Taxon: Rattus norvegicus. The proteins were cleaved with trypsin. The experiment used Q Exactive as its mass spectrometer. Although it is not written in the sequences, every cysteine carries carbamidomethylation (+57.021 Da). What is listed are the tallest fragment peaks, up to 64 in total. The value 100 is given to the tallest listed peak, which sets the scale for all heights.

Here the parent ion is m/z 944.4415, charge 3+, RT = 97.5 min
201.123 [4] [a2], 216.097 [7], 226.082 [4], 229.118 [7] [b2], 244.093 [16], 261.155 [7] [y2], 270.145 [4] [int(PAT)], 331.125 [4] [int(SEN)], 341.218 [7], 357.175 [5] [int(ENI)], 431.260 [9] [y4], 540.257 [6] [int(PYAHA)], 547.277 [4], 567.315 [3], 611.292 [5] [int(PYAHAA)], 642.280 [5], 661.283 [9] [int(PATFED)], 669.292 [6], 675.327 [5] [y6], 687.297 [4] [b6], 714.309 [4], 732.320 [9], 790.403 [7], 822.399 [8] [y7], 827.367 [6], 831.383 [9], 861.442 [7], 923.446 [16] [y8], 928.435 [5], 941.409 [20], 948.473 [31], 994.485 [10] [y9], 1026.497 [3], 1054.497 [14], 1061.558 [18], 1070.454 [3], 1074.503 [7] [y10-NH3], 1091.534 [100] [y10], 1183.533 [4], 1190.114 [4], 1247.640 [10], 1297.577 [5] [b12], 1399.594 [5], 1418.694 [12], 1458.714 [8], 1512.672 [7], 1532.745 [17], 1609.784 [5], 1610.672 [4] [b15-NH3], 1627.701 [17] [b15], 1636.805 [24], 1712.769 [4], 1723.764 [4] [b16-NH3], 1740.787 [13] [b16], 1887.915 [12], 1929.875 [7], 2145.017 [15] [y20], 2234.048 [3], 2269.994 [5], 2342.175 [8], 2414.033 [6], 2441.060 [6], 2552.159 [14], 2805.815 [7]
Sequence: IDSNQEPYAHAASENIPATFEDAVNK
Conf.: high, 90%
Theoretical neutral mass: 2830.3046 Da | Precursor error: -0.7 ppm | Matched intensity: 43% | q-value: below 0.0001 | Protein match: Malic enzyme (Me2, A0A0G2K502) | Location: 372-397 | Protein's organism: Rattus norvegicus